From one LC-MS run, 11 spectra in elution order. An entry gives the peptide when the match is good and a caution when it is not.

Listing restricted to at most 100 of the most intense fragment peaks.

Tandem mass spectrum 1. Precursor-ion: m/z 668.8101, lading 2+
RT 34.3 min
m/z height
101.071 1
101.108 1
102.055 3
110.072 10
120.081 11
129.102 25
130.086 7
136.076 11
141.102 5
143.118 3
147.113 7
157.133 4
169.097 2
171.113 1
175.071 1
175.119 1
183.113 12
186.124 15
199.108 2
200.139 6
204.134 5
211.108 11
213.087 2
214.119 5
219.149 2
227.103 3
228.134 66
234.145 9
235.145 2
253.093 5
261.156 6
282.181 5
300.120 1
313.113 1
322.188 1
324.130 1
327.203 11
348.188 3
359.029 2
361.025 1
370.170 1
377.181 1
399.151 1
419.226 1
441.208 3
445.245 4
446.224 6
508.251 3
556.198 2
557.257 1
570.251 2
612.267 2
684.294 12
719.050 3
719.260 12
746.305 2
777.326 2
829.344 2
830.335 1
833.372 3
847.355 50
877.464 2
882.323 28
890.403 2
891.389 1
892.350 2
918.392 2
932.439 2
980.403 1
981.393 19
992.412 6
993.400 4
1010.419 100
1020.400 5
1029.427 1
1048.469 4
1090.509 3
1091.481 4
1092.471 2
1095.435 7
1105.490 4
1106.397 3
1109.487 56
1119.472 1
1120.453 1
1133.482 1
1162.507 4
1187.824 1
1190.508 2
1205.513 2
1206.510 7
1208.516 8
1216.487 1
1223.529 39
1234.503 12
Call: INVYYNEASGGK with a sodium ion in place of a proton (+21.982 Da); the site is not settled
Confidence: 90%
Not ruled out: none found
Fragment annotation:
- 1010.419: y9
- 228.134: b2
- 1109.487: y10
- 847.355: y8
- 1223.529: y11
- 129.102: y1-H2O
- 186.124: y2-H2O
- 684.294: y7
- 211.108: b2-NH3
- 136.076: imm. Y
- 327.203: b3
- 130.086: y1-NH3
- 147.113: y1
- 1206.510: y11-NH3
- 200.139: a2
- 261.156: y3
- 992.412: y9-H2O
- 214.119: internal-NV
- 204.134: y2
- 1091.481: y10-H2O
- 993.400: y9-NH3
- 1162.507: a11
- 1105.490: a10
- 348.188: y4
- 829.344: y8-H2O
- 1190.508: b11
- 1205.513: y11-H2O
- 890.403: a7
- 918.392: b7
- 570.251: y6
- 612.267: y11²⁺
- 830.335: y8-NH3
- 377.181: internal-NVY
- 1133.482: b10
- 101.108: imm. K
- 419.226: y5

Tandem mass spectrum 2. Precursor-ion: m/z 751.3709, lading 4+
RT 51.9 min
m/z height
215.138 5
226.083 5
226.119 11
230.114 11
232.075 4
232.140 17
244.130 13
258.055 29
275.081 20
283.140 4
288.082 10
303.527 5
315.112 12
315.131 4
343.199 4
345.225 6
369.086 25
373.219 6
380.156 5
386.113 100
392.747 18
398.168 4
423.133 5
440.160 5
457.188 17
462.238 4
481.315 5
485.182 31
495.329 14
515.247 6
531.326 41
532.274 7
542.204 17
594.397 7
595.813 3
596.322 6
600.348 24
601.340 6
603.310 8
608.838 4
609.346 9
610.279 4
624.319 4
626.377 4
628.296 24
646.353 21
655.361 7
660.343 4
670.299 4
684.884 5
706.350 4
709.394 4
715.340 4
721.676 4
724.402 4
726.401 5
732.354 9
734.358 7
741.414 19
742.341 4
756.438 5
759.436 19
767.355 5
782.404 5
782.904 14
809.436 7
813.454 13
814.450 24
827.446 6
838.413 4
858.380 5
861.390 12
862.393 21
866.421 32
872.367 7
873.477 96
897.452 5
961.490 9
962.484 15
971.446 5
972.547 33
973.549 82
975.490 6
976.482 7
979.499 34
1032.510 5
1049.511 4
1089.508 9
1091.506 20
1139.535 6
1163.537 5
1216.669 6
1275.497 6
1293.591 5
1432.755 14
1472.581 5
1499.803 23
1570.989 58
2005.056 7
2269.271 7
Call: C[+57.0215]NQ[-17.0265]VGKPVIC[+57.0215]ATQMLESM[+15.9949]TTKPRPTR
Confidence: 65%
Not ruled out: C[+57.0215]N[-17.0265]QVGKPVIC[+57.0215]ATQMLESM[+15.9949]TTKPRPTR (prob. 10%); something else (prob. 25%)
Fragment annotation, assuming the first:
- 386.113: b3
- 979.499: b9
- 866.421: b8
- 485.182: b4
- 258.055: b2-NH3
- 369.086: b3-NH3
- 1499.803: y13-CH4SO
- 275.081: b2
- 542.204: b5
- 457.188: a4
- 962.484: b9-NH3
- 1432.755: y12
- 609.346: y5-NH3
- 961.490: b9-H2O
- 1139.535: b10
- 373.219: y3
- 782.404: y13²⁺
- 767.355: b7
- 660.343: y11²⁺
- 626.377: y5
- 670.299: b6
- 595.813: y10²⁺

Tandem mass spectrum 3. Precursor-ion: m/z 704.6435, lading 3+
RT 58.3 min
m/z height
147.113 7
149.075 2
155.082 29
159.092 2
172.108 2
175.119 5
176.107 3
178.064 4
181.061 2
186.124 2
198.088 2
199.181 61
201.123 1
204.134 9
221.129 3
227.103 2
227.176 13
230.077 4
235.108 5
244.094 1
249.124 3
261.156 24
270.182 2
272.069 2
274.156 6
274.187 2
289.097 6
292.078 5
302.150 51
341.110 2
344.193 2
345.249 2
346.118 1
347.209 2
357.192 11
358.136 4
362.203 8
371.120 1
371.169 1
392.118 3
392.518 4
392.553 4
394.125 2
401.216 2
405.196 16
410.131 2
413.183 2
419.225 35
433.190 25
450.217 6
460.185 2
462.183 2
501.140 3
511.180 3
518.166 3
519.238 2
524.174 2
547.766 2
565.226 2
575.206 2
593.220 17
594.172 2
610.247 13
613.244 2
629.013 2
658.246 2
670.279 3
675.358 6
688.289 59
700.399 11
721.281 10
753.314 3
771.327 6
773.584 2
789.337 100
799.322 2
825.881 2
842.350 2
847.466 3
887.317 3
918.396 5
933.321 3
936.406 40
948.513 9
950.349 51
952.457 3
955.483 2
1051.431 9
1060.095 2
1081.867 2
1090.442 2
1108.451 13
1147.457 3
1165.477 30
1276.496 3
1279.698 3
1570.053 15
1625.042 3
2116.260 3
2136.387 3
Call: IIPGFMC[+57.0215]QGGDFTN[-17.0265]GDGTGGK
Confidence: 70%
Not ruled out: something else (prob. 30%)
Fragment annotation:
- 789.337: y9
- 199.181: a2
- 688.289: y8
- 302.150: internal-PGF
- 936.406: y10
- 419.225: y5
- 1165.477: y13
- 155.082: internal-PG
- 433.190: internal-PGFM
- 261.156: y3
- 593.220: internal-PGFMC[+57.0215]
- 1108.451: y12
- 227.176: b2
- 721.281: internal-PGFMC[+57.0215]Q
- 1051.431: y11
- 204.134: y2
- 362.203: y4
- 147.113: y1
- 289.097: internal-C[+57.0215]Q
- 771.327: y9-H2O
- 918.396: y10-H2O
- 292.078: internal-MC[+57.0215]
- 358.136: internal-QGGD
- 230.077: internal-GGD
- 249.124: internal-FT
- 670.279: y8-H2O
- 221.129: internal-FT-CO
- 1147.457: y13-H2O
- 1276.496: y14-NH3
- 401.216: y5-H2O
- 1090.442: y12-H2O
- 186.124: y2-H2O
- 344.193: y4-H2O
- 371.120: internal-TN[-17.0265]GD
- 346.118: internal-C[+57.0215]QG

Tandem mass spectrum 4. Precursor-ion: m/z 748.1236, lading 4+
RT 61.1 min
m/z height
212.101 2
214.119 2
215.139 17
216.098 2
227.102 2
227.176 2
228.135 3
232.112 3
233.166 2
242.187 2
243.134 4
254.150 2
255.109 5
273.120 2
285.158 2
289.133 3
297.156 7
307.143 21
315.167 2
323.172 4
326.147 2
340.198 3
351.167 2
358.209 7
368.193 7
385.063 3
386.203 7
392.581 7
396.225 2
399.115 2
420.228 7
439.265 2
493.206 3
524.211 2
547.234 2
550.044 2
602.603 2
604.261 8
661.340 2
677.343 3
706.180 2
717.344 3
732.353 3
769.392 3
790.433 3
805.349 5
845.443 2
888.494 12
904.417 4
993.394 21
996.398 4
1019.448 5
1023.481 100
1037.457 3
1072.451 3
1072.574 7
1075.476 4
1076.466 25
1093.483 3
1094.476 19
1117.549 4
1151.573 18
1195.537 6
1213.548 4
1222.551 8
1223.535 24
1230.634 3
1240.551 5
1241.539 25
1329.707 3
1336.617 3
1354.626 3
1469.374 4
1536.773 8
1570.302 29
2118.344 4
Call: ELAQQ[+0.9840]HDVDGFLVGGASLKPEFTEIC[+57.0215]K
Confidence: 45%
Not ruled out: ELAQ[+0.9840]QHDVDGFLVGGASLKPEFTEIC[+57.0215]K (prob. 40%); something else (prob. 15%)
Fragment annotation, assuming the first:
- 1023.481: y8
- 1241.539: b11
- 1076.466: b10-H2O
- 1223.535: b11-H2O
- 307.143: y2
- 1094.476: b10
- 1151.573: y9
- 215.139: a2
- 604.261: internal-PEFTE
- 1536.773: y14
- 420.228: y3
- 805.349: b7-H2O
- 1019.448: b9-H2O
- 904.417: b8-H2O
- 1213.548: a11
- 243.134: b2
- 1336.617: b12-H2O
- 1354.626: b12
- 289.133: y2-H2O
- 1037.457: b9
- 717.344: internal-PEFTEI
- 214.119: internal-VGG
- 227.102: internal-PE
- 242.187: internal-LK
- 273.120: internal-GGAS
- 285.158: internal-VGGA
- 216.098: internal-GAS

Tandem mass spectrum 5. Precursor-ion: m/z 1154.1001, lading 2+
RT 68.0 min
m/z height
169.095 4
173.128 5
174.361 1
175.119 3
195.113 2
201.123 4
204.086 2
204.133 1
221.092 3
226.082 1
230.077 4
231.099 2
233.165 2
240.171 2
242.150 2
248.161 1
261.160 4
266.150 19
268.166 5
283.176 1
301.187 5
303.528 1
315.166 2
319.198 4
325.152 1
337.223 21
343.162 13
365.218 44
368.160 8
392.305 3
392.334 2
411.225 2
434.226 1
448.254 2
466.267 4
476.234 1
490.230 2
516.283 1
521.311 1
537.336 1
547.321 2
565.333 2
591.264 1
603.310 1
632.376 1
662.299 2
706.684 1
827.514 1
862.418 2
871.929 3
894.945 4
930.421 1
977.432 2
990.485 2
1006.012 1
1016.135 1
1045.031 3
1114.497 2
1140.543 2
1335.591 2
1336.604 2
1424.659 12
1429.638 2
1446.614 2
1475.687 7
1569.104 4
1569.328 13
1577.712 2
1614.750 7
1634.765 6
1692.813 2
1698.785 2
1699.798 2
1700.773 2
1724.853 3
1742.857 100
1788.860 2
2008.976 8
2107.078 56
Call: TVPPAVPGITFLSGGQSELDATK + a sodium ion in place of a proton (+21.982 Da) (site open)
Confidence: 40%
Not ruled out: something else (prob. 60%)
Fragment annotation:
- 1742.857: y17
- 2107.078: y21
- 365.218: internal-VPPA
- 266.150: internal-PPA
- 1475.687: y14
- 173.128: a2
- 301.187: y3-H2O
- 268.166: internal-PAV
- 261.160: internal-FL
- 201.123: b2
- 319.198: y3
- 466.267: b5
- 871.929: y17²⁺
- 1045.031: y21-H2O²⁺
- 1724.853: y17-H2O
- 547.321: b6-H2O
- 565.333: b6
- 1114.497: y11
- 195.113: internal-PP
- 233.165: internal-FL-CO
- 448.254: b5-H2O
- 315.166: internal-LSGG
- 248.161: y2
- 537.336: a6
- 434.226: y4
- 516.283: internal-PGITF

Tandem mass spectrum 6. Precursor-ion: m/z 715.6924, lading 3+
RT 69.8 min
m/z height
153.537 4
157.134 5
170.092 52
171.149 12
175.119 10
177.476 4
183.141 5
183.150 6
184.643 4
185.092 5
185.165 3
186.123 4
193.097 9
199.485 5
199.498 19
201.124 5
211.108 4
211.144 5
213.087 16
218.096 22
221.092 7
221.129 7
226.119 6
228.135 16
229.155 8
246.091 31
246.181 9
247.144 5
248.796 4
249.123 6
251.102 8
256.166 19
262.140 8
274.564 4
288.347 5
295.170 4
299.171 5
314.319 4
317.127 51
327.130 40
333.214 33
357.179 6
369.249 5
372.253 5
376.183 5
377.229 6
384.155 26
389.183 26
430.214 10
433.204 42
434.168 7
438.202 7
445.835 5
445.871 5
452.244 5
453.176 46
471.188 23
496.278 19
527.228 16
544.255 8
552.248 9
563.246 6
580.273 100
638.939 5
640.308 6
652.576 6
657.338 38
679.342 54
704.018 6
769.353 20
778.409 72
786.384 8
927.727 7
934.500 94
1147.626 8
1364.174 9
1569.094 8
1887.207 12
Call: [+57.0215]-GMALNLEPDNVGVVVFGNDK
Confidence: 60%
Not ruled out: GM[+57.0215]ALNLEPDNVGVVVFGNDK (prob. 5%); something else (prob. 35%)
Fragment annotation, assuming the first:
- 580.273: y5
- 934.500: y9
- 778.409: y7
- 679.342: y6
- 317.127: b3
- 433.204: y4
- 327.130: internal-PDN
- 657.338: b6
- 246.091: b2
- 218.096: a2
- 769.353: b7-NH3
- 256.166: internal-VGV
- 213.087: internal-PD
- 228.135: internal-LN
- 527.228: b5-NH3
- 430.214: b4
- 544.255: b5
- 786.384: b7
- 262.140: y2
- 434.168: internal-FGND
- 357.179: internal-NLE
- 563.246: y5-NH3
- 640.308: b6-NH3
- 247.144: internal-VF
- 376.183: y3
- 185.092: internal-PD-CO
- 299.171: internal-ALN

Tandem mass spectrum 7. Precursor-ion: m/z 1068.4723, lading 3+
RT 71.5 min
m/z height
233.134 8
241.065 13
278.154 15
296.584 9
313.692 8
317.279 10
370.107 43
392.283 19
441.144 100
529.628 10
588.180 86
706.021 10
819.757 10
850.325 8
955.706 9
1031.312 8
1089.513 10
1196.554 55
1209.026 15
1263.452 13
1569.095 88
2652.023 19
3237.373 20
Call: C[+39.9949]PEAM[+15.9949]LQPSFLGMEC[+57.0215]SGIHETTYSSIMK
Confidence: 35%
Not ruled out: something else (prob. 65%)
Fragment annotation:
- 441.144: b4
- 588.180: b5
- 1196.554: y10
- 370.107: b3
- 278.154: y2
- 241.065: b2

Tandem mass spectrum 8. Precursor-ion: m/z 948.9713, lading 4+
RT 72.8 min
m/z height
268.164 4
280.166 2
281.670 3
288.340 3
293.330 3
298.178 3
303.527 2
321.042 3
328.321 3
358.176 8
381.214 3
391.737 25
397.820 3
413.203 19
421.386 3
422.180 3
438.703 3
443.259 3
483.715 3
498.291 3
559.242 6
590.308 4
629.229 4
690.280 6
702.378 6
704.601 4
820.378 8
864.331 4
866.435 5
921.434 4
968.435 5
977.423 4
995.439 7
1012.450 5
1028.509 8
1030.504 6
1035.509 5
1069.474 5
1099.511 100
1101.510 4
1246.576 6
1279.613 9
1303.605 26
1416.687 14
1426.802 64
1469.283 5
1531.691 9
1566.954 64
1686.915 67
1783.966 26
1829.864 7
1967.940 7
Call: QDIHC[+57.0215]GSTIGPLLSSQLGVPTVDLGFPQLAMHSC[+57.0215]R at M+1
Confidence: 85%
Not ruled out: QDIHC[+57.0215]GSTIGPLLSSQ[+0.9840]LGVPTVDLGFPQLAMHSC[+57.0215]R (prob. 5%)
Fragment annotation, assuming the first:
- 1099.511: y9
- 1303.605: y11
- 413.203: internal-PTVD
- 1416.687: y12
- 1279.613: b12
- 1531.691: y13
- 1967.940: y18-NH3
- 995.439: b9-NH3
- 690.280: y5
- 1246.576: y10
- 559.242: y4
- 1012.450: b9
- 1069.474: b10
- 268.164: internal-IGP
- 498.291: internal-PLLSS
- 422.180: y3
- 298.178: internal-VPT
- 280.166: internal-VPT-H2O

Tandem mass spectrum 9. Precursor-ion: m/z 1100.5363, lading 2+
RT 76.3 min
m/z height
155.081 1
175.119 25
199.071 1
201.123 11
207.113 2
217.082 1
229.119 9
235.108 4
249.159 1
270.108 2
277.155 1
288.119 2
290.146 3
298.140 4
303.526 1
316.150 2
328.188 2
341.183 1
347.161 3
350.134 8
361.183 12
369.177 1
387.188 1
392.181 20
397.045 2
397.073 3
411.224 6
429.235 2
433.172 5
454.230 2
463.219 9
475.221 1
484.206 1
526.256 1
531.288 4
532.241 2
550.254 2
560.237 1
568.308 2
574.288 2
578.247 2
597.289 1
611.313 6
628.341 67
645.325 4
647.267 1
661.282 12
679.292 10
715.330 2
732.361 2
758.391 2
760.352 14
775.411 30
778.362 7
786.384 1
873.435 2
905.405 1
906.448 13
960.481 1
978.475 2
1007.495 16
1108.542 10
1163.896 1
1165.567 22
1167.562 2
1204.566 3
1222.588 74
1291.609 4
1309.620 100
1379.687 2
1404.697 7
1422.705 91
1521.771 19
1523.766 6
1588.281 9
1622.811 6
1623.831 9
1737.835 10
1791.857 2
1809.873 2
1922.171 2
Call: DLYAN[+0.9840]TVLSGGTTMFPGIADR
Confidence: 99%
Not ruled out: none found
Fragment annotation:
- 1309.620: y13
- 1422.705: y14
- 1222.588: y12
- 628.341: y6
- 775.411: y7
- 175.119: y1
- 1165.567: y11
- 392.181: b3
- 1521.771: y15
- 1007.495: y9
- 760.352: b7-H2O
- 906.448: y8
- 661.282: b6-H2O
- 361.183: y3
- 201.123: a2
- 1108.542: y10
- 1737.835: y17
- 679.292: b6
- 463.219: b4
- 229.119: b2
- 350.134: internal-YAN[+0.9840]
- 1404.697: y14-H2O
- 778.362: b7
- 1622.811: y16
- 611.313: y6-NH3
- 298.140: internal-N[+0.9840]TV-H2O
- 235.108: internal-YA
- 1291.609: y13-H2O
- 531.288: y5
- 290.146: y2
- 1204.566: y12-H2O
- 207.113: internal-YA-CO
- 270.108: internal-AN[+0.9840]T-H2O
- 316.150: internal-N[+0.9840]TV
- 454.230: internal-PGIAD
- 288.119: internal-AN[+0.9840]T
- 578.247: b5
- 873.435: b8-H2O
- 574.288: y11-H2O²⁺
- 550.254: a5
- 429.235: internal-N[+0.9840]TVL
- 758.391: y7-NH3
- 1791.857: y18-NH3
- 978.475: b9
- 155.081: internal-PG
- 217.082: internal-N[+0.9840]T
- 277.155: internal-LY
- 249.159: internal-LY-CO
- 387.188: internal-AN[+0.9840]TV
- 560.237: b5-H2O
- 199.071: internal-N[+0.9840]T-H2O

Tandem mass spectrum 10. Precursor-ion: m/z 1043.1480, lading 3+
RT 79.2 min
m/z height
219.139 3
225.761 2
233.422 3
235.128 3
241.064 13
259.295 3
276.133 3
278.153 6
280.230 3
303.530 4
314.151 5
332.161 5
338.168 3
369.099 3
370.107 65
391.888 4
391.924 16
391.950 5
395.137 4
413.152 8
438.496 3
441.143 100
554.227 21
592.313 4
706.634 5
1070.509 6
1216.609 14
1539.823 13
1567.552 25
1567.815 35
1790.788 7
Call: C[+39.9949]PEALFQPSFLGM[+15.9949]ESAGVHETTFNSIMK
Confidence: 30%
Not ruled out: C[+39.9949]PEALFQP[+15.9949]SFLGMESAGVHETTFNSIMK (prob. 10%); something else (prob. 60%)
Fragment annotation, assuming the first:
- 441.143: b4
- 370.107: b3
- 554.227: b5
- 241.064: b2
- 413.152: a4
- 278.153: y2
- 1070.509: y9
- 314.151: internal-PSF-H2O
- 332.161: internal-PSF
- 592.313: y5
- 276.133: internal-FQ

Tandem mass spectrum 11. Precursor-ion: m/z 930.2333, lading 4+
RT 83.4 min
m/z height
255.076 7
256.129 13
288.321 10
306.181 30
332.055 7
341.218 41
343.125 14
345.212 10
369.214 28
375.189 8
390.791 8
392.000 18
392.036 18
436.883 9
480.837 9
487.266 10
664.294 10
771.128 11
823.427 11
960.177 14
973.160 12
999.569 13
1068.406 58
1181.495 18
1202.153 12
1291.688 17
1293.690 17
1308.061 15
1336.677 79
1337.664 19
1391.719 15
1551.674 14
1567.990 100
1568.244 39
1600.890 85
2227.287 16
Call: [+57.0215]-YLDNTSDSDIVELNIPTGIPLVYELDANLKPTK
Confidence: 35%
Not ruled out: something else (prob. 65%)
Fragment annotation:
- 1600.890: y14
- 1068.406: b9
- 341.218: internal-LNI
- 306.181: a2
- 369.214: internal-IPTG
- 1181.495: b10
- 1291.688: y11
- 256.129: internal-PTG
- 345.212: y3
- 664.294: b5

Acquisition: The sample analysed here came from Schistosoma mansoni. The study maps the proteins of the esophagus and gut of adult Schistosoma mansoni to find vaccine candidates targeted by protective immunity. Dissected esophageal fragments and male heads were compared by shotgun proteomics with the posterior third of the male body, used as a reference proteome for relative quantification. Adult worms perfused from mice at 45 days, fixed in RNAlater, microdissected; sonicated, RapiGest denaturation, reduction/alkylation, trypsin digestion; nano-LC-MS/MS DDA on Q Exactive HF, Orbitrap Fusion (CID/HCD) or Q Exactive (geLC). Conditions of this sample: material: esophageal fragment; time: adult, 45 days after mouse infection. Cleaved with trypsin.